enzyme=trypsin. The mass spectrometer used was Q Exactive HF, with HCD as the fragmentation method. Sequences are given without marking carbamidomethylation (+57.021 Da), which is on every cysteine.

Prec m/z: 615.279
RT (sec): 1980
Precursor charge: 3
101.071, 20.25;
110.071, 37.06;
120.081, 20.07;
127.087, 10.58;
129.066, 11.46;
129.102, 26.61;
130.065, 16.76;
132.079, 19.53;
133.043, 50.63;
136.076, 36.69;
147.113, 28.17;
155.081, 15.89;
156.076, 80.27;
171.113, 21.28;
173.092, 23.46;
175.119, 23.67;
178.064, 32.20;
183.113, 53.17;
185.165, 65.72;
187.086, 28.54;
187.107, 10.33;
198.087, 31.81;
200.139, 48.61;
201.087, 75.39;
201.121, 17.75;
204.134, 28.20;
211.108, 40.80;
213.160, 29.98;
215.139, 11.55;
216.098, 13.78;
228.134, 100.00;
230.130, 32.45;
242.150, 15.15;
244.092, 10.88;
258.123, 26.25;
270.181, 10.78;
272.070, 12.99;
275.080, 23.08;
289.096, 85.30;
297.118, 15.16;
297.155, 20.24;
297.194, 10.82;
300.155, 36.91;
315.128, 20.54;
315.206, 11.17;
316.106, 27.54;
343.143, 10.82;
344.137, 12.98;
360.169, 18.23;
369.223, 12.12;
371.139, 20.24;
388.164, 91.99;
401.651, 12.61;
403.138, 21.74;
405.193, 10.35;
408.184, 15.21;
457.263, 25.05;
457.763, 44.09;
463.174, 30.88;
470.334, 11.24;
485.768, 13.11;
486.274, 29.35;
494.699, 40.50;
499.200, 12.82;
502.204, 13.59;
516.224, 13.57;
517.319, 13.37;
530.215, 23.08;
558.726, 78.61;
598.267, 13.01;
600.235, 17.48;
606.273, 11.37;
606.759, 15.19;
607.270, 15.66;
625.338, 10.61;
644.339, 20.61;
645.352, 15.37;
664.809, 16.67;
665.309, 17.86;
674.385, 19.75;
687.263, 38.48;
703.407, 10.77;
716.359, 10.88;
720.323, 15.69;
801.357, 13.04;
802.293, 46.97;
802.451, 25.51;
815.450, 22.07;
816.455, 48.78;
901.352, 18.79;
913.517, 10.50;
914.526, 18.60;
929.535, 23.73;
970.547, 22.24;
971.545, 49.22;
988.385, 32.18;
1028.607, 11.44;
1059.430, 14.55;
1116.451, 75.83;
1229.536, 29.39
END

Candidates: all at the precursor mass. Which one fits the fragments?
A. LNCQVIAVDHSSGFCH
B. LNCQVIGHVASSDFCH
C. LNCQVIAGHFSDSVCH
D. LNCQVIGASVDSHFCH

Pick D, LNCQVIGASVDSHFCH.

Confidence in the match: 99%
Peak assignments: b(2) (228.134), b(3) (388.164), y(1) (156.076), y(10)^2 (558.726), y(10) (1116.451), C(cam) immonium (133.043), a(2) (200.139), y(6) (802.293), b(2)-NH3 (211.108), y(8)^2 (494.699), y(5) (687.263), H immonium (110.071), y(8) (988.385), internal-GAS-H2O (198.087), y(3) (463.174), y(11) (1229.536), y(2) (316.106), y(9)^2 (530.215), internal-NCQ (403.138), Q immonium (101.071), b(3)-NH3 (371.139), F immonium (120.081), y(7) (901.352), a(3) (360.169), y(12)^2 isotope (665.309), y(4) (600.235), y(12)^2 (664.809), y(13)-NH3^2 (720.323), internal-IGA (242.150), y(9) (1059.430), internal-GAS (216.098), internal-NCQV (502.204), b(4) (516.224), b(5)-NH3 (598.267), y(5)^2 (344.137), b(4)-NH3 (499.200), y(6)^2 (401.651), y(11)-H2O^2 (606.273), internal-VIG (270.181)